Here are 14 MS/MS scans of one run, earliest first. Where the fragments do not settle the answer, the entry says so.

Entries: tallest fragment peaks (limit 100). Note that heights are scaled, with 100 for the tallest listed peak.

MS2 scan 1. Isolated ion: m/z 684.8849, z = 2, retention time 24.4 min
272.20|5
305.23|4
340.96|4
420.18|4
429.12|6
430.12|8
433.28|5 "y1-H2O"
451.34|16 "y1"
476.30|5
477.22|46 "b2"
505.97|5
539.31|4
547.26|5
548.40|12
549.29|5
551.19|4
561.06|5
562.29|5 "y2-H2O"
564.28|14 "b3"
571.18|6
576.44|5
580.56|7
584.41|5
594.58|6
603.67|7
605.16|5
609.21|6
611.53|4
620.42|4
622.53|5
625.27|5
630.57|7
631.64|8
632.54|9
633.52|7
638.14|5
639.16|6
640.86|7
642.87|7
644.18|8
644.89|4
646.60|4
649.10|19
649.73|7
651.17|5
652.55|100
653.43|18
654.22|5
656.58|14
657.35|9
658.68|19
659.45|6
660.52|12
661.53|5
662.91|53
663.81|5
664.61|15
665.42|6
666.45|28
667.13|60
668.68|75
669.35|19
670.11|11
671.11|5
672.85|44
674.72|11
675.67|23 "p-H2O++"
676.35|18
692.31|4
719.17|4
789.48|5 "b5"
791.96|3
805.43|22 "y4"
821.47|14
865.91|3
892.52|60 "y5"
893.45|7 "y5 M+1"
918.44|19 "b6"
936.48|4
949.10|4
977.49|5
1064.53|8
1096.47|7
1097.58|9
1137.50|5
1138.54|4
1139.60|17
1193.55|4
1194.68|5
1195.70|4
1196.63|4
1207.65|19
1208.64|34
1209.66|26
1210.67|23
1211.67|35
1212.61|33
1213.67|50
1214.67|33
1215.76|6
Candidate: (+304.21)-GDSPQEK(+304.21)
ID confidence: possible
Could also be: none
Measured neutral mass: 1367.755 Da

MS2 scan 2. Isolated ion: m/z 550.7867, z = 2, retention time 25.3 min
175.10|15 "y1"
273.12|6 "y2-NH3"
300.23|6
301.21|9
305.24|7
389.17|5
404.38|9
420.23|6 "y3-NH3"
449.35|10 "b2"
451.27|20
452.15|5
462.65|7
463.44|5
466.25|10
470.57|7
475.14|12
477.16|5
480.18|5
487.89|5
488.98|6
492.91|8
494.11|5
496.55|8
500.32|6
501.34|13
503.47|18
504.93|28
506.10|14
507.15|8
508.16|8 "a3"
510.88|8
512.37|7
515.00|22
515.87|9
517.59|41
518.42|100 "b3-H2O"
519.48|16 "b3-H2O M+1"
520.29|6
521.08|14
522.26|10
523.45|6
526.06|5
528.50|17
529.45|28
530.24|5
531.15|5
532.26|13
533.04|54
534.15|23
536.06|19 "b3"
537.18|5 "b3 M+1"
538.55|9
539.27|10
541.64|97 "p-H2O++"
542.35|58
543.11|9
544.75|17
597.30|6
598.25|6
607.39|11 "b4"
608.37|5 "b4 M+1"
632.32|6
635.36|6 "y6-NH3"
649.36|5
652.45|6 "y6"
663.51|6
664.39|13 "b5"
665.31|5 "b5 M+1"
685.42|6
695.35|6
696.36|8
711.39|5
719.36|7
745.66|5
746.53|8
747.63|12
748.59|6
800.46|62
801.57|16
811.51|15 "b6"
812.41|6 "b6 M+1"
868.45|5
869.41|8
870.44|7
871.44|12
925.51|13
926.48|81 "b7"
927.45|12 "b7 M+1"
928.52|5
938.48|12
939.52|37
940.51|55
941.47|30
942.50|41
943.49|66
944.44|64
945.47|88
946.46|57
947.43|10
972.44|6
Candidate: (+304.21)-GSSAGFDR
ID confidence: likely
Could also be: none
Measured neutral mass: 1099.559 Da

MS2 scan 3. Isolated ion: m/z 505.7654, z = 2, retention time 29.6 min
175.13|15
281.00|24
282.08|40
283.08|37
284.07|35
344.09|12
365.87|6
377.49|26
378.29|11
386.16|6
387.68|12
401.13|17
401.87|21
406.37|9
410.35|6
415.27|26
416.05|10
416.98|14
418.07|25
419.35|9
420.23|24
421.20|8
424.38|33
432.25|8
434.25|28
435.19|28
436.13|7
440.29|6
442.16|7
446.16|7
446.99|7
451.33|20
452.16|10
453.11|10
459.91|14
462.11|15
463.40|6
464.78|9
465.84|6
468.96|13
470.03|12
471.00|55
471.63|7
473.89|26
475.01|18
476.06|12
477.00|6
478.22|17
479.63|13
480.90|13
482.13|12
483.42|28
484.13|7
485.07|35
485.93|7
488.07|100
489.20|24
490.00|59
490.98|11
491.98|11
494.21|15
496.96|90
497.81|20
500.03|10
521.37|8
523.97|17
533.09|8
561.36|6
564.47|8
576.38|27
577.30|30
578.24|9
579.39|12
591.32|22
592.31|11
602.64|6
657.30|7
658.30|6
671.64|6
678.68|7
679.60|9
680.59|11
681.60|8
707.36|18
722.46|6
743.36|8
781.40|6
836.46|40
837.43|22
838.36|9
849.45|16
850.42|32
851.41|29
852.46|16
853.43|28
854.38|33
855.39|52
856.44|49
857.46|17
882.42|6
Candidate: no confident match
Measured neutral mass: 1009.516 Da

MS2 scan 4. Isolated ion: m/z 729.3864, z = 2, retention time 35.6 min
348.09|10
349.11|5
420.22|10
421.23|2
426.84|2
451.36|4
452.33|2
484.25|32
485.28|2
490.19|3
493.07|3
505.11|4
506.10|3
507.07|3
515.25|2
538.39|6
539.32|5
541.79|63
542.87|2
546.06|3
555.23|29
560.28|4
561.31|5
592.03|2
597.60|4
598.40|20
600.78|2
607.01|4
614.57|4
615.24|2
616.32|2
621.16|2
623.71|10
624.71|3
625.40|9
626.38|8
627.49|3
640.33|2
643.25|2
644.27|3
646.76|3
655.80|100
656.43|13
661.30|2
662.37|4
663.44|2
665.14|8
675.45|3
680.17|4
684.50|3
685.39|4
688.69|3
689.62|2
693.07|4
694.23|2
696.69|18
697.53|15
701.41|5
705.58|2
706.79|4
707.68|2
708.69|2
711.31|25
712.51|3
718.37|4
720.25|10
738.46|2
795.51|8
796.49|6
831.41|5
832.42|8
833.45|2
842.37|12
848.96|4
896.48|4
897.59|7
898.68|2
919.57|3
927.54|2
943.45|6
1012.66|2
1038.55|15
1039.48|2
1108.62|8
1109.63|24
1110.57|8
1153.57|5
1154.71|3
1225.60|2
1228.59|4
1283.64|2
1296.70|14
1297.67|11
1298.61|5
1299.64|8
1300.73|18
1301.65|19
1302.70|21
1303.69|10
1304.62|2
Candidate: unassigned
Measured neutral mass: 1456.758 Da

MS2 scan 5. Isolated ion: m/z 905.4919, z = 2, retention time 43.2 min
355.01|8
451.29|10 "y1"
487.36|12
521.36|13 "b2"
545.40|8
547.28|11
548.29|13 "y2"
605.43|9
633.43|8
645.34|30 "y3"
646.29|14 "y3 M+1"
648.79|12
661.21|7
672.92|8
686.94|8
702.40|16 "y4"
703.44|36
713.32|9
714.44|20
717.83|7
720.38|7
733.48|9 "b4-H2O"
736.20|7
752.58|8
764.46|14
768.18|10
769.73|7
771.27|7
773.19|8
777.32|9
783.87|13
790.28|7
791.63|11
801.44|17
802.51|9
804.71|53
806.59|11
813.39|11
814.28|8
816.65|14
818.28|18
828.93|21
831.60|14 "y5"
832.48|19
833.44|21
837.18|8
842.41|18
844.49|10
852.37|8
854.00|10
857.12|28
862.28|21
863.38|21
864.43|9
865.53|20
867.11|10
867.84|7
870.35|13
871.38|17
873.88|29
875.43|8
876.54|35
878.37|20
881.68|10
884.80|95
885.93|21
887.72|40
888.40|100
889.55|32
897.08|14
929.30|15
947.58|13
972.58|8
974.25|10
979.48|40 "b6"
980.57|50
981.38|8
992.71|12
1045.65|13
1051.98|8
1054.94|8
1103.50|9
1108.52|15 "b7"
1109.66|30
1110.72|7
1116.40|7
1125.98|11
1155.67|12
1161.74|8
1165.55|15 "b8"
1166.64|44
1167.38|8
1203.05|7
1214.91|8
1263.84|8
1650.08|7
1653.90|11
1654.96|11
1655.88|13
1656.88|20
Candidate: (+304.21)-SEETLDEGPPK(+304.21)
ID confidence: probable
Could also be: none
Measured neutral mass: 1808.969 Da

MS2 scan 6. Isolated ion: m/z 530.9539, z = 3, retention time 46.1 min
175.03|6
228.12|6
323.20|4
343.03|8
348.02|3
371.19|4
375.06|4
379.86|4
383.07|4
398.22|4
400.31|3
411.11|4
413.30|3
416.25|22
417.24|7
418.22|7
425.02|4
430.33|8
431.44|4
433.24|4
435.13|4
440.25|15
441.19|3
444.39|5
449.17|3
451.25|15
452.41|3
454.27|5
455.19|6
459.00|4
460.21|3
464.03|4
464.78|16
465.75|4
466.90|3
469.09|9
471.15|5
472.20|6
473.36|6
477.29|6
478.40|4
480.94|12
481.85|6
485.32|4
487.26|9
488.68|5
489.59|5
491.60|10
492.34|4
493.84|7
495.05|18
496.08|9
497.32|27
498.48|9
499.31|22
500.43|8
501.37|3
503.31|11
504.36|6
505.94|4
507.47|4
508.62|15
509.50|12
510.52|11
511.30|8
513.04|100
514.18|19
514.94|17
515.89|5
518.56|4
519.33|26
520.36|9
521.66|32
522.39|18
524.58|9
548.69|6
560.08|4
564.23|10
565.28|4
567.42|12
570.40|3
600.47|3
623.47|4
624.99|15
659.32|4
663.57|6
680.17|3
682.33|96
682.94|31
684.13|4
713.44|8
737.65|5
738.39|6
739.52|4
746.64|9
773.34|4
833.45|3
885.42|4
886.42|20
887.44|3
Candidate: no peptide assigned
Measured neutral mass: 1589.840 Da

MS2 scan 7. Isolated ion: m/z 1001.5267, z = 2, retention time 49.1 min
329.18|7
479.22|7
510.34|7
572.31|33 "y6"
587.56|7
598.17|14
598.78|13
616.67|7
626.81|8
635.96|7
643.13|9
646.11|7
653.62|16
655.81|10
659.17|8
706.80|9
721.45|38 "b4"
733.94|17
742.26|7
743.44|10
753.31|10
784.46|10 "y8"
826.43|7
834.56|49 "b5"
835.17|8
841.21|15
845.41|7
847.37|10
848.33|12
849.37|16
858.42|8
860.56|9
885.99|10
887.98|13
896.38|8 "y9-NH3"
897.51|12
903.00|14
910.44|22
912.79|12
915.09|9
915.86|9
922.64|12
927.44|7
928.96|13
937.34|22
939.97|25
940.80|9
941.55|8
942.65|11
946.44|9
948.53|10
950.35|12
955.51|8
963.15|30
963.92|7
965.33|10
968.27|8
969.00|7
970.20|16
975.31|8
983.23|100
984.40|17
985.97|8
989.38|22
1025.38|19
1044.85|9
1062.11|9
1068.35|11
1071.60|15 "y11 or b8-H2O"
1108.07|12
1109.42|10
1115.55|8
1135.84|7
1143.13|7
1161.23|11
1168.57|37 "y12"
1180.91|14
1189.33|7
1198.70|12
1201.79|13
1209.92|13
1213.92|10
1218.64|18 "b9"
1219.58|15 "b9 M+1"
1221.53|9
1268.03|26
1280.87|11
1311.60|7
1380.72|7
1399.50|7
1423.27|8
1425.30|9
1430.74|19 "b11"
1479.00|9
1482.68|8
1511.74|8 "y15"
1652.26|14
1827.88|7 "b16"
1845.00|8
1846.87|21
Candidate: (+304.21)-VSTEIPASEPDGPSVGR
ID confidence: likely
Could also be: none
Measured neutral mass: 2001.039 Da

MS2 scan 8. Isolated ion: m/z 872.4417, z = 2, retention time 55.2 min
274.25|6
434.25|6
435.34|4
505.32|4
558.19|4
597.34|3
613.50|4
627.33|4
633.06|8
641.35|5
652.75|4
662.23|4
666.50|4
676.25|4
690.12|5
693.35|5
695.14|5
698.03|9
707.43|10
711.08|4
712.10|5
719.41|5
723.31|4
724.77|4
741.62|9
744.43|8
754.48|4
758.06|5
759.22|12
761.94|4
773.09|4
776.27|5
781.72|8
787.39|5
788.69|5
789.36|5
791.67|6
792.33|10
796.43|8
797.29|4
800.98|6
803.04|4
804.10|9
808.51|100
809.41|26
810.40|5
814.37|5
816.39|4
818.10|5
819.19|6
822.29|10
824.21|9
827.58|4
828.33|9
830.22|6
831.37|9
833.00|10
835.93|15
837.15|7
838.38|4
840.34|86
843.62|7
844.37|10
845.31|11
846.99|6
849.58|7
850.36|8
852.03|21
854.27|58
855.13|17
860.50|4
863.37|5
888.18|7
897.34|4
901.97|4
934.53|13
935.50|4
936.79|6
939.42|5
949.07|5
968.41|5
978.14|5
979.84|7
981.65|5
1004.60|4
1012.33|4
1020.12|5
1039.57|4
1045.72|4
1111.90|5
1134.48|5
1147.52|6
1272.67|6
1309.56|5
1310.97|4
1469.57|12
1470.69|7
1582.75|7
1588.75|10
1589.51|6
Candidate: unassigned
Measured neutral mass: 1742.869 Da

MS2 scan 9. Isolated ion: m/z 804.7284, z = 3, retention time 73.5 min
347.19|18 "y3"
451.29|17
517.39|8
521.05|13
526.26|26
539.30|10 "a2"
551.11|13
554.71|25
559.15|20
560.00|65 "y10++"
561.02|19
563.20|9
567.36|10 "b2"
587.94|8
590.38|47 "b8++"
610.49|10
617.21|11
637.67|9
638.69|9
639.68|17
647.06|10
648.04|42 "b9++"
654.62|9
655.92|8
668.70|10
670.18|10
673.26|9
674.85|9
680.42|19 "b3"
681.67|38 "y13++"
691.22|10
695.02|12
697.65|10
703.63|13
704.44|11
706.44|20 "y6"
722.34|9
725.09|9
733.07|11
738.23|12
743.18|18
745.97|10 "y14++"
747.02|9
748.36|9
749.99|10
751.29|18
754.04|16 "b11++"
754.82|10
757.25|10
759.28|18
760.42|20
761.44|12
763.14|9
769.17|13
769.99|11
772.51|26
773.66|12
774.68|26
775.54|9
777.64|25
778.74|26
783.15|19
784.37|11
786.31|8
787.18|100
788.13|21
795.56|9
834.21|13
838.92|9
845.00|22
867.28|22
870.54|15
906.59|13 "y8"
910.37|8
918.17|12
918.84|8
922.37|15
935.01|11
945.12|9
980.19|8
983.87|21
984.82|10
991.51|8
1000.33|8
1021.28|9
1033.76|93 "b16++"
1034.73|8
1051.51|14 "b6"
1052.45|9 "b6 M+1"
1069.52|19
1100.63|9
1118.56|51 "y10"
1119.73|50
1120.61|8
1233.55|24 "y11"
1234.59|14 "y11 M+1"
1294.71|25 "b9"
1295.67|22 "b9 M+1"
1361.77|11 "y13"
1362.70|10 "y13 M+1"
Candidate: (+304.21)-DFLNQEGADPDSIEMVATR
ID confidence: confident
Could also be: none
Measured neutral mass: 2411.163 Da

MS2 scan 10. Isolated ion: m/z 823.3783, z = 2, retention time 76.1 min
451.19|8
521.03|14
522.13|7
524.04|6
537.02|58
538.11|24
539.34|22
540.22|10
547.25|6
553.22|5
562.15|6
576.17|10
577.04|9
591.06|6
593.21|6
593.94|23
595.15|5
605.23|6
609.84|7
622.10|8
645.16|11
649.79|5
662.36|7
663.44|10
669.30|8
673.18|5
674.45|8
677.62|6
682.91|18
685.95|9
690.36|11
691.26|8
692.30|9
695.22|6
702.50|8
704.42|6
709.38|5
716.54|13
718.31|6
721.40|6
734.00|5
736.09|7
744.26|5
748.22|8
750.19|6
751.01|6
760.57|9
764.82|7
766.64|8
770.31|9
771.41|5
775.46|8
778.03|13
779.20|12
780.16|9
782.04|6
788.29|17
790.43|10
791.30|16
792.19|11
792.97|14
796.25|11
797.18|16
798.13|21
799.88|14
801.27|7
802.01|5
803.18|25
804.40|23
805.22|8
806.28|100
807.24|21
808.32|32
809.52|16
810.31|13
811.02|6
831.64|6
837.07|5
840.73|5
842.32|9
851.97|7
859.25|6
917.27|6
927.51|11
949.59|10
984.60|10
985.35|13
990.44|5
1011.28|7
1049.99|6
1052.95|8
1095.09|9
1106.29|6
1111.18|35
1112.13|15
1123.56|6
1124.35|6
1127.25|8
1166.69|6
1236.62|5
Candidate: unassigned
Measured neutral mass: 1644.742 Da

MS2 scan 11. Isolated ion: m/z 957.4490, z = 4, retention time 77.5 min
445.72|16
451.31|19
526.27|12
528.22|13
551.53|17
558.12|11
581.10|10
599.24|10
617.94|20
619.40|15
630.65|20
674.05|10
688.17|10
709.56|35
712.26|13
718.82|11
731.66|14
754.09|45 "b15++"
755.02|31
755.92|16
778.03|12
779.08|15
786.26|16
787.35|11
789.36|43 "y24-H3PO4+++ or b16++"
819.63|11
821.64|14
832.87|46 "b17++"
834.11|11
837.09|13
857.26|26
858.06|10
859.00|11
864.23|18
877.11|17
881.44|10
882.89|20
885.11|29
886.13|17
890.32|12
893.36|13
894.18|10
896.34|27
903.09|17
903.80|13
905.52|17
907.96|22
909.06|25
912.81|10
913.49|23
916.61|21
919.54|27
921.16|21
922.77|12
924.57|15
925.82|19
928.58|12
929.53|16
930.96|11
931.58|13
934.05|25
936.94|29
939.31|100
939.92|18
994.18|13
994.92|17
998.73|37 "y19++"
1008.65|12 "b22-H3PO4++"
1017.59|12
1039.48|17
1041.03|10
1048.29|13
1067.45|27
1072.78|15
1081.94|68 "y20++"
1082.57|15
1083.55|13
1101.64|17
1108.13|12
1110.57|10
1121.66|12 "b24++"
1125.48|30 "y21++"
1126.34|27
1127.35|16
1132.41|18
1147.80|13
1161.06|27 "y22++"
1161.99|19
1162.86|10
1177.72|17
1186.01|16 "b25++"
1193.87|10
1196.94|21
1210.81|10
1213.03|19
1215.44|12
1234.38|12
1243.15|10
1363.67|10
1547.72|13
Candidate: (+304.21)-STAPSAAASASASAAASS(+79.97)PAGGGAEALELLEHC(+57.02)GVC(+57.02)R
ID confidence: likely
Could also be: none
Measured neutral mass: 3825.767 Da

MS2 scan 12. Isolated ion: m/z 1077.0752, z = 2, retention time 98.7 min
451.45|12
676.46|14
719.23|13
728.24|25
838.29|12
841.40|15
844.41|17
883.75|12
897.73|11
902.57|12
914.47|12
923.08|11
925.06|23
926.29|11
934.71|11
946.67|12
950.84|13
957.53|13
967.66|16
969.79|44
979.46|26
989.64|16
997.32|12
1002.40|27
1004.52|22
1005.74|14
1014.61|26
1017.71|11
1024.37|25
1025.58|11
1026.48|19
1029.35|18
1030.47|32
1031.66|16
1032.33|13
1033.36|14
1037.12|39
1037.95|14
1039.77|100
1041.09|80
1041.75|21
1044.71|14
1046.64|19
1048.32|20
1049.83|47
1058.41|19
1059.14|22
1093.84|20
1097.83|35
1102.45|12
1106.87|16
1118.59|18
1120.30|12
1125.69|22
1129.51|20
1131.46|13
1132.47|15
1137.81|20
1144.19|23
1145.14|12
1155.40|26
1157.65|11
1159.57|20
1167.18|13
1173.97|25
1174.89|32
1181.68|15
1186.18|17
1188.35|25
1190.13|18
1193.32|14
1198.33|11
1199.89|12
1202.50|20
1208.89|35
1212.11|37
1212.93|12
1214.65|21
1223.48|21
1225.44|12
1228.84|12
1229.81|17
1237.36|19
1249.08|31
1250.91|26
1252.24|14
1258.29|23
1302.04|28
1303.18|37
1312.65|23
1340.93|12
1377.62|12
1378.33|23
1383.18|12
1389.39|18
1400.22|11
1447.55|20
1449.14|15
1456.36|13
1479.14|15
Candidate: none found
Measured neutral mass: 2152.136 Da

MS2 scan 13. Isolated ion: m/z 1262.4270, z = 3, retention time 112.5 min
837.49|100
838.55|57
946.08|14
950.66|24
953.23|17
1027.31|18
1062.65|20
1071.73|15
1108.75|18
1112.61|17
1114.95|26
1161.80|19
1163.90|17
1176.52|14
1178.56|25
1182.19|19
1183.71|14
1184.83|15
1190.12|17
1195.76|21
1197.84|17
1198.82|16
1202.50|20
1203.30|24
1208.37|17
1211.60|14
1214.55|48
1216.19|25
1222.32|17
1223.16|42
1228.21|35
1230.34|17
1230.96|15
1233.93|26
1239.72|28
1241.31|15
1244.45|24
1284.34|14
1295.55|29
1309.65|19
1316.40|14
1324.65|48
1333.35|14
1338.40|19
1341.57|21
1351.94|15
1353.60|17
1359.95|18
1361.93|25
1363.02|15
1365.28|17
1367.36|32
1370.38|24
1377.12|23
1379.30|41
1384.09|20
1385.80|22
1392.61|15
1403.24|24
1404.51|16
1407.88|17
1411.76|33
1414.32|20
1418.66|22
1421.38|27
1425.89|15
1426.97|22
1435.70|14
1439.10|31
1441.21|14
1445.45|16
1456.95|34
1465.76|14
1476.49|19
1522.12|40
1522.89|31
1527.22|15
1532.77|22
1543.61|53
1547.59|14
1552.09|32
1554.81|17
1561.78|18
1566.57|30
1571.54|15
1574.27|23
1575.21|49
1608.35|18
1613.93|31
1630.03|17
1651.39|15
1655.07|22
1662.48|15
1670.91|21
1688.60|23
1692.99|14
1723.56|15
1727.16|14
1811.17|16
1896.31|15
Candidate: no peptide assigned
Measured neutral mass: 3784.259 Da

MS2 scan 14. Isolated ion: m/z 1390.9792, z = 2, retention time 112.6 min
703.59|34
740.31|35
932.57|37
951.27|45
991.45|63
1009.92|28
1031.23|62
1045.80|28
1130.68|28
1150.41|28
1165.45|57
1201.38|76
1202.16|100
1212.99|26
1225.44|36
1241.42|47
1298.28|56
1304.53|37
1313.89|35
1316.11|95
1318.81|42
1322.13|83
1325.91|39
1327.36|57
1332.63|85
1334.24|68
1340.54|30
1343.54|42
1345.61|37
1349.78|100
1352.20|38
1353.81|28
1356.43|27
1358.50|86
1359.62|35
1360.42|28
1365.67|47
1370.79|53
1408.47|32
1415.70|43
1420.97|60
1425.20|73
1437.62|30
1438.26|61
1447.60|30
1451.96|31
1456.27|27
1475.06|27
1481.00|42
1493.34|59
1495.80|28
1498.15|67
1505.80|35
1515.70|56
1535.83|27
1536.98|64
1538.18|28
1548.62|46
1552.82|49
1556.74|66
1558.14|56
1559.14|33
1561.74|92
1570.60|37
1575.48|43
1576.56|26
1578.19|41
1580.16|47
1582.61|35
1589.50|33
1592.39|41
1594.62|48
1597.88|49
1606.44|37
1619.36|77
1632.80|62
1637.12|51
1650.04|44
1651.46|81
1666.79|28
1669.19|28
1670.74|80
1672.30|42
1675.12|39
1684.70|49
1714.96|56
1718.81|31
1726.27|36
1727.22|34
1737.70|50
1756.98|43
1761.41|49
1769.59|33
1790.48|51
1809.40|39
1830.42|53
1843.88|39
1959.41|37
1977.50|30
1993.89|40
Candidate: not identified
Measured neutral mass: 2779.944 Da

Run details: The sample derives from Homo sapiens. The study tested whether extending the post-mortem interval from 12 to 18 hours changes transcript and protein abundance in human donor retinas. Paired eyes from 7 donors were used: the right eye retina was preserved at 12 hours and the left eye at 18 hours. Proteins were measured by TMTpro 16-plex quantitative proteomics, with all samples in one multiplex split into high-pH fractions. Digestion was done with trypsin. These are CID spectra acquired on Orbitrap Eclipse. Fragment m/z values are accurate only to about 0.5.